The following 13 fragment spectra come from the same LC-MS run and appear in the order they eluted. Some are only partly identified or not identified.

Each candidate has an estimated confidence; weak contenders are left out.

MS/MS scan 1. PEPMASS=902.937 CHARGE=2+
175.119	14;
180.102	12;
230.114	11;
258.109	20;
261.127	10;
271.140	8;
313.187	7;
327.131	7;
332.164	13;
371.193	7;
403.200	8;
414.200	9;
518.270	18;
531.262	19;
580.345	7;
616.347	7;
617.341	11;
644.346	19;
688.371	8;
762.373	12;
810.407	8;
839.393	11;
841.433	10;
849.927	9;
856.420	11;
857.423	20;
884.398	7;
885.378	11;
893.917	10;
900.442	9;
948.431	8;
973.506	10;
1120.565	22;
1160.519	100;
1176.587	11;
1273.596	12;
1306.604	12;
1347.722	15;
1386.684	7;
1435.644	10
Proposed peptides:
- LM(+15.99)AAQIPDADGTTEAQR picked at isotope +1 (confidence 99%)
Modifications: oxidation on M2; Theoretical neutral mass: 1802.8469 Da; Backbone bonds with an ion: 8 of 16; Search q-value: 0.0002
Peak identities:
* 175.119 = y1
* 261.127 = b2
* 271.140 = internal-AAQ
* 313.187 = internal-AQI
* 332.164 = b3
* 403.200 = b4
* 531.262 = b5
* 580.345 = b6-64
* 616.347 = a6
* 644.346 = b6
* 762.373 = y7
* 839.393 = b8-17
* 856.420 = b8
* 857.423 = b8 M+1
* 893.917 = precursor-17(2+)
* 948.431 = y9
* 1160.519 = y11
* 1273.596 = y12

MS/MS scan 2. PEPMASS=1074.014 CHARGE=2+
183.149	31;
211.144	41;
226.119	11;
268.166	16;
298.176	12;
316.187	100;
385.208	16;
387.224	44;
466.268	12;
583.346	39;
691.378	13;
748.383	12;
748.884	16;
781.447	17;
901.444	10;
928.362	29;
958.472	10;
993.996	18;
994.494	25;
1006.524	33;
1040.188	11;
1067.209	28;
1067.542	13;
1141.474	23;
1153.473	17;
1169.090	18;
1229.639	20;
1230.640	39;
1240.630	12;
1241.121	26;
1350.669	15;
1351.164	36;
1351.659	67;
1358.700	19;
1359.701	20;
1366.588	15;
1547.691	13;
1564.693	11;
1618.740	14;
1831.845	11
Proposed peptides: no confident match

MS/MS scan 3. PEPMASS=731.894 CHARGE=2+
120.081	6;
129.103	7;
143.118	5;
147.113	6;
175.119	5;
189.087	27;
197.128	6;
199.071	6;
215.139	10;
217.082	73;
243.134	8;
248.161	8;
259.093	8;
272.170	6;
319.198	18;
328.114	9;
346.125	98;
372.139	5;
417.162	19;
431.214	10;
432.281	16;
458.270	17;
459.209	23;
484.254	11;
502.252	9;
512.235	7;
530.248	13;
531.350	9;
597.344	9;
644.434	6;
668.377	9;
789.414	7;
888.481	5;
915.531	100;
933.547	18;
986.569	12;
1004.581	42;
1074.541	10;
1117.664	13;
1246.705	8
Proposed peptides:
- SEEIAW(+15.99)SIVIATK (confidence 75%)
Peak identities:
* 129.103 = y1-18
* 147.113 = y1
* 189.087 = a2
* 199.071 = b2-18
* 215.139 = internal-EI-28
* 217.082 = b2
* 243.134 = internal-EI
* 248.161 = y2
* 259.093 = internal-EE
* 319.198 = y3
* 328.114 = b3-18
* 346.125 = b3
* 431.214 = a4
* 432.281 = y4
* 458.270 = y8-18(2+)
* 459.209 = b4
* 502.252 = a5
* 512.235 = b5-18
* 530.248 = b5
* 531.350 = y5
* 644.434 = y6
* 915.531 = y8-18
* 933.547 = y8
* 986.569 = y9-18
* 1004.581 = y9
* 1117.664 = y10
* 1246.705 = y11

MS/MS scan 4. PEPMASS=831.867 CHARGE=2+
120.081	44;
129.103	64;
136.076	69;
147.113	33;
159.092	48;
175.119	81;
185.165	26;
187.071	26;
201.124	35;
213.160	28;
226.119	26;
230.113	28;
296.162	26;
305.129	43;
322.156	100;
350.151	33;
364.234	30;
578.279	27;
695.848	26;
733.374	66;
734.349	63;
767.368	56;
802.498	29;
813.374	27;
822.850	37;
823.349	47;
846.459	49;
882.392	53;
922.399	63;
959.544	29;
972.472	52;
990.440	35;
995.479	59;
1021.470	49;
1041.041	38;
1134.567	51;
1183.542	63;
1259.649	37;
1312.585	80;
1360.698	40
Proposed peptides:
- WYEGMLDSGYEGVR picked at isotope +1 (confidence 90%)
Modifications: none; Theoretical neutral mass: 1660.7192 Da; Backbone bonds with an ion: 6 of 13; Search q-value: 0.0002
Peak identities:
* 136.076 = imm Y
* 159.092 = imm W
* 175.119 = y1
* 322.156 = a2
* 350.151 = b2
* 767.368 = y7
* 822.850 = precursor-17(2+)
* 823.349 = precursor-17(2+) M+1
* 882.392 = y8
* 995.479 = y9
* 1183.542 = y11
* 1312.585 = y12

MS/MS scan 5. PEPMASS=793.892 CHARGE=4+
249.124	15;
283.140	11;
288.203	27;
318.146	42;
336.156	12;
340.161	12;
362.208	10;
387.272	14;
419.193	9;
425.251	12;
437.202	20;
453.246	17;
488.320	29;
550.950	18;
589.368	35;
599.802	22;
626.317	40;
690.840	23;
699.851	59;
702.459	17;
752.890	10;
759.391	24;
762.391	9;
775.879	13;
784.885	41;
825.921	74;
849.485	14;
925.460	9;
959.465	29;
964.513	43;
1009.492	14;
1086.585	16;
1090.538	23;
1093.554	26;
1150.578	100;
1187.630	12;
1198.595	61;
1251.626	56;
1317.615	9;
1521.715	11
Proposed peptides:
- YLSEHSPFTVSC(+57.02)IPNAGLPENVGGVAHYR picked at isotope +1 (confidence 60%)
Peak identities:
* 283.140 = internal-PNA
* 340.161 = internal-PNAG
* 453.246 = internal-PNAGL
* 550.950 = y16(3+)
* 599.802 = y11(2+)
* 759.391 = y7
* 825.921 = y16(2+)
* 1198.595 = y11
* 1521.715 = b13

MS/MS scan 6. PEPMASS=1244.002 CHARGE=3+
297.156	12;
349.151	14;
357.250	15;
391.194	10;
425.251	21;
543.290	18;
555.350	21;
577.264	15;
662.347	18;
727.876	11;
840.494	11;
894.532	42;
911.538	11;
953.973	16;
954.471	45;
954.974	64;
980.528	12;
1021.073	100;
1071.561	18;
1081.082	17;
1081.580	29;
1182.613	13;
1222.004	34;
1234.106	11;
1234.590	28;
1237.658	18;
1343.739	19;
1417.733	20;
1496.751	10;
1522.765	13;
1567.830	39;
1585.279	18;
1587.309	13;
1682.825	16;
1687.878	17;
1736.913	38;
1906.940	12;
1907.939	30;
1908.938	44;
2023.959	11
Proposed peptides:
- RTGLDALIAC(+57.02)PANTLPAQKPEAEGM(+15.99)VIPIEPTPLK picked at isotope +2 (confidence 85%)
Modifications: carbamidomethylation on C10 and oxidation on M25; Theoretical neutral mass: 3726.9689 Da; Backbone bonds with an ion: 10 of 34; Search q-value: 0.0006
Peak identities:
* 297.156 = internal-PAQ
* 357.250 = y3
* 425.251 = internal-PAQK
* 543.290 = b5
* 555.350 = y5
* 727.876 = b14(2+)
* 840.494 = b8
* 894.532 = y8
* 911.538 = b9
* 1071.561 = b10
* 1081.082 = y20(2+)
* 1081.580 = y20(2+) M+1
* 1222.004 = precursor-64(3+)
* 1237.658 = precursor-17(3+)
* 1417.733 = b27(2+)
* 1567.830 = b15
* 1587.309 = b30(2+)
* 1736.913 = y16

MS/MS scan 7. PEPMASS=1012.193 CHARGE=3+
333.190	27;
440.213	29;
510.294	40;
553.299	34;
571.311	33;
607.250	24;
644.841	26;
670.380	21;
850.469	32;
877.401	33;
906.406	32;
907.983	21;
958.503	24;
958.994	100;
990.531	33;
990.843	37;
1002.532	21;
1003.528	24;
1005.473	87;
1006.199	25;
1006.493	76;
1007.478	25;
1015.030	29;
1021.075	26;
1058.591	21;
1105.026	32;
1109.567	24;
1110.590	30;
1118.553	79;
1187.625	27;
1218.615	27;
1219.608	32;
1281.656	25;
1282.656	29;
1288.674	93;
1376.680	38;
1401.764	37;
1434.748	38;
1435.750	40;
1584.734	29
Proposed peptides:
- KAM(+15.99)LEDMAVLTN(+0.98)GQLITEDAGLKLENAK picked at isotope +1 (confidence 90%)
Modifications: oxidation on M3 and deamidation on N12; Theoretical neutral mass: 3032.5410 Da; Backbone bonds with an ion: 9 of 27
Peak identities:
* 644.841 = y12(2+)
* 850.469 = y16(2+)
* 906.406 = b8
* 907.983 = y17(2+)
* 958.503 = y18(2+)
* 1005.473 = b9
* 1058.591 = y10
* 1118.553 = b10
* 1187.625 = y11
* 1219.608 = b11
* 1288.674 = y12
* 1401.764 = y13

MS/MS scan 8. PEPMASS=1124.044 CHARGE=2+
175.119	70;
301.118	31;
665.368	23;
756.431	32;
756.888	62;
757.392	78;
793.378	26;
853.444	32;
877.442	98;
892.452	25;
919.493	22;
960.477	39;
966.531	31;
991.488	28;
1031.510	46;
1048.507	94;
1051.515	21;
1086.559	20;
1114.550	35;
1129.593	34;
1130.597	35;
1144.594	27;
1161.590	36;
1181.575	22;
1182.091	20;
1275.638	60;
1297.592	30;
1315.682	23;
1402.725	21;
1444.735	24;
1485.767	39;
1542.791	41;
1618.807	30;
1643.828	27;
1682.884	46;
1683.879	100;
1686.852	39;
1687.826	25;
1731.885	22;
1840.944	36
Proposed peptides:
- LMN(+0.98)GADTGPINLGNPDEFTIR picked at isotope +1 (confidence 90%)
Modifications: deamidation on N3; Theoretical neutral mass: 2245.0685 Da; Backbone bonds with an ion: 10 of 20
Peak identities:
* 175.119 = y1
* 665.368 = y5
* 877.442 = y7
* 991.488 = y8
* 1048.507 = y9
* 1114.550 = precursor-18(2+)
* 1161.590 = y10
* 1275.638 = y11
* 1485.767 = y13
* 1542.791 = y14
* 1643.828 = y15

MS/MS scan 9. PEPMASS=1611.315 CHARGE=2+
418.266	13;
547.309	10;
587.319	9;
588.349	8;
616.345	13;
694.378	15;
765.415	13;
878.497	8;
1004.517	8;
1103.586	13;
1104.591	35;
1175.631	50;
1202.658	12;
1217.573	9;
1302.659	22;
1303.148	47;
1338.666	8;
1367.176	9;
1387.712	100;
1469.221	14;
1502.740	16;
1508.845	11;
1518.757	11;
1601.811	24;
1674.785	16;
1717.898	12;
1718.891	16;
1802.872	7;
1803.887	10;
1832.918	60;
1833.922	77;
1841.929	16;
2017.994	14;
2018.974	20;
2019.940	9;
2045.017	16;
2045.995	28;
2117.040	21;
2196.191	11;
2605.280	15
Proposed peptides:
- LAVGFGAPQYVVSQ(+0.98)KGDDPDAPELAFEASLK picked at isotope +1 (confidence 90%)
Modifications: deamidation on Q14; Theoretical neutral mass: 3219.5976 Da; Backbone bonds with an ion: 19 of 30
Peak identities:
* 418.266 = y4
* 547.309 = y5
* 587.319 = internal-PQYVV
* 588.349 = a7
* 616.345 = b7
* 694.378 = y6
* 765.415 = y7
* 878.497 = y8
* 1004.517 = b10
* 1103.586 = b11
* 1104.591 = y10
* 1175.631 = y11
* 1202.658 = b12
* 1303.148 = y24(2+)
* 1338.666 = y25(2+)
* 1367.176 = y26(2+)
* 1387.712 = y13
* 1469.221 = y28(2+)
* 1502.740 = y14
* 1518.757 = y29(2+)
* 1601.811 = precursor-18(2+)
* 1674.785 = y16
* 1718.891 = b17
* 1802.872 = y17
* 1803.887 = y17 M+1
* 1833.922 = b18
* 2017.994 = a20
* 2018.974 = y19
* 2045.995 = b20
* 2117.040 = b21
* 2605.280 = y24

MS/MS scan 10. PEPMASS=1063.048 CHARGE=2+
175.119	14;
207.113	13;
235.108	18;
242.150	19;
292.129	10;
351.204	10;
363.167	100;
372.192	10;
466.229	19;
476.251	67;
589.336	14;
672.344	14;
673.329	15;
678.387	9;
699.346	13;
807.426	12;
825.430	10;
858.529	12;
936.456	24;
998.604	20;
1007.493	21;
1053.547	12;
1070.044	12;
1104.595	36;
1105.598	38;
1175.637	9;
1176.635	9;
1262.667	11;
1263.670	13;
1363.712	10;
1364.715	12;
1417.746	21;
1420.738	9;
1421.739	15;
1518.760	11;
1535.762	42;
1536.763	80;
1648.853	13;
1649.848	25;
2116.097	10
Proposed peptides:
- AYQLIN(+0.98)GTSAPSIELVDFGK picked at isotope +1 (confidence 90%)
Modifications: deamidation on N6; Theoretical neutral mass: 2123.0787 Da; Backbone bonds with an ion: 13 of 19
Peak identities:
* 207.113 = a2
* 235.108 = b2
* 242.150 = internal-QL
* 292.129 = internal-YQ
* 351.204 = y3
* 363.167 = b3
* 466.229 = y4
* 476.251 = b4
* 589.336 = b5
* 678.387 = y6
* 807.426 = y7
* 1053.547 = precursor-18(2+)
* 1104.595 = y10
* 1105.598 = y10 M+1
* 1175.637 = y11
* 1176.635 = y11 M+1
* 1262.667 = y12
* 1263.670 = y12 M+1
* 1363.712 = y13
* 1364.715 = y13 M+1
* 1420.738 = y14
* 1421.739 = y14 M+1
* 1535.762 = y15
* 1536.763 = y15 M+1
* 1648.853 = y16
* 1649.848 = y16 M+1

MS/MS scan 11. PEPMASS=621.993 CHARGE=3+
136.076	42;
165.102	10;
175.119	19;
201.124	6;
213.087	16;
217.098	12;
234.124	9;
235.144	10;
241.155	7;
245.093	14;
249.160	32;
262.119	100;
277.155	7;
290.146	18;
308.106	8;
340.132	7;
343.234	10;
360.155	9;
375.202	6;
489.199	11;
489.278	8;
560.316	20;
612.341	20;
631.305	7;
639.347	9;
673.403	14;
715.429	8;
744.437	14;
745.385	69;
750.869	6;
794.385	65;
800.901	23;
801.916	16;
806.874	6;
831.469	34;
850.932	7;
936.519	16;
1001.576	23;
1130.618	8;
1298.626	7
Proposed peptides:
- FNIPDFEGLSALAK(+57.02)ER (confidence 60%)
- FNIPDFEGLSALAKE(+57.02)R (confidence 15%)
Same sequence; the site is what is uncertain.
Peak identities, taking the likeliest candidate:
* 175.119 = y1
* 201.124 = internal-LS
* 213.087 = internal-PD
* 234.124 = a2
* 245.093 = b2-17
* 262.119 = b2
* 360.155 = internal-PDF
* 375.202 = b3
* 489.199 = internal-PDFE
* 489.278 = y3
* 560.316 = y4
* 639.347 = y11(2+)
* 673.403 = y5
* 744.437 = y6
* 745.385 = y13(2+)
* 831.469 = y7
* 1001.576 = y9
* 1130.618 = y10

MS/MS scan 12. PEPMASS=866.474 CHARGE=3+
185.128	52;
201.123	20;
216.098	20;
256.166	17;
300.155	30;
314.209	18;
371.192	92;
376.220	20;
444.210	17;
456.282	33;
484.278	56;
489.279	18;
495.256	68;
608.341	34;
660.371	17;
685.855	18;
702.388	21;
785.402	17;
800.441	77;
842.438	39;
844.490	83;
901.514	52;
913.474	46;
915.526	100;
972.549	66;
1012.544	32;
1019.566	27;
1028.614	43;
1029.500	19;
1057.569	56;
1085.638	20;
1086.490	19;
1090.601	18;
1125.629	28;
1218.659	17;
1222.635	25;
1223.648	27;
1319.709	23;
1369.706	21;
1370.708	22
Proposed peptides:
- AIADLPSK(+57.02)EQLM(+15.99)AQIAGAINAVATK (confidence 30%)
- AIADLPSKE(+57.02)QLM(+15.99)AQIAGAINAVATK (confidence 5%)
Same sequence; the site is what is uncertain.
Peak identities, taking the likeliest candidate:
* 185.128 = b2
* 201.123 = y4-17(2+)
* 256.166 = b3
* 300.155 = internal-IAD
* 371.192 = b4
* 456.282 = a5
* 484.278 = b5
* 685.855 = b12(2+)
* 785.402 = b14(2+)
* 844.490 = y9
* 915.526 = y10
* 1028.614 = y11
* 1057.569 = y20(2+)
* 1370.708 = b12

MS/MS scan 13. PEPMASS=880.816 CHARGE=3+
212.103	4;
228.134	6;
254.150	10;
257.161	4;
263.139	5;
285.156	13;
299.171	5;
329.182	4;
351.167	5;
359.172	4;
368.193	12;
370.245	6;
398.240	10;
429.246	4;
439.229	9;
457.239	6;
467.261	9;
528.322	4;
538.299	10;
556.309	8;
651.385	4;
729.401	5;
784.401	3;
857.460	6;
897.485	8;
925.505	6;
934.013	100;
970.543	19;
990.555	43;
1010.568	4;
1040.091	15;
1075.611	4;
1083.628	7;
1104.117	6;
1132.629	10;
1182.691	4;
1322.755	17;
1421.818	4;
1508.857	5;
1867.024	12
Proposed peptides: no confident match

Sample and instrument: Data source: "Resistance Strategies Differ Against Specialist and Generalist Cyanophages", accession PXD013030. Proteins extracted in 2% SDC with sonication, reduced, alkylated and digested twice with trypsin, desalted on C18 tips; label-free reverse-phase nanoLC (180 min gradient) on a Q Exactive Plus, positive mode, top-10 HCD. Experimental condition: organism: Synechococcus; treatment: cyanophage infection. Protease for the digest: trypsin. The method of fragmentation was HCD.